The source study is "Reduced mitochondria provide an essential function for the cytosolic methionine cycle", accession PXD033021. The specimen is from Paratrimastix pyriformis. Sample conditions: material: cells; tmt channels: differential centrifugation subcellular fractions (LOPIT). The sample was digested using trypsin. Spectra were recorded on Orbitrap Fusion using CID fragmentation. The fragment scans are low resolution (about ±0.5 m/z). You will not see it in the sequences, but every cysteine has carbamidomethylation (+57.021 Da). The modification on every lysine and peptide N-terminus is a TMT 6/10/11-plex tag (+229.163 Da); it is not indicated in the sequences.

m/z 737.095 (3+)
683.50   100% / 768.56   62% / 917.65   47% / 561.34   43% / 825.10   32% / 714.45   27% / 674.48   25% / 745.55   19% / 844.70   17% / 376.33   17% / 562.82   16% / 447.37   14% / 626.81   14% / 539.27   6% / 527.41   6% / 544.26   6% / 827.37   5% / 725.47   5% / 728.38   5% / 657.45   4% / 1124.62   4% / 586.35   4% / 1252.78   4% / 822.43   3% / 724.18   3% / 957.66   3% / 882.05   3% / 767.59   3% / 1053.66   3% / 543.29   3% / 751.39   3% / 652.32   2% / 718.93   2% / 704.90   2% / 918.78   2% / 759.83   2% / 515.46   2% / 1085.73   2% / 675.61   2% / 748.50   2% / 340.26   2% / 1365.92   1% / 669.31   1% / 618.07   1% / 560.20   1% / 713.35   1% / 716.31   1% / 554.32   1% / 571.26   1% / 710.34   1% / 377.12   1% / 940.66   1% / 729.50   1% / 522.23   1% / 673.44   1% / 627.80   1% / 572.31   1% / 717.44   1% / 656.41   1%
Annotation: 376.33 = y1+, 447.37 = y2+, 561.34 = y3+, 674.48 = y4+, 745.55 = y5+, 844.70 = y6+, 957.66 = y7+, 1085.73 = y8+, 586.35 = b4+, 714.45 = b5+, 1053.66 = b8+, 527.41 = b8++, 1124.62 = b9+, 562.82 = b9++, 1252.78 = b10+, 626.81 = b10++, 683.50 = b11++, 768.56 = b13++, 825.10 = b14++, 882.05 = b15++, 917.65 = b16++, 657.45 = y4-NH3+, 724.18 = b12-H2O++, 675.61 = y4+ iso1
Putative IDs:
  ADVAQPNQAQIVAINAK (99%)
Modifications: only the fixed ones
Molecular formula: C91[13C]8H167N25[15N]2O29
Source protein: rRNA 2'-O-methyltransferase fibrillarin (PAPYR_3237, A0ABQ8UQ75)
Position in protein: 225-241
Observed mass: 2208.263 Da
Peptide ends: one end was not made by the enzyme
Stretches of unproven order: A1-A4, P6-Q8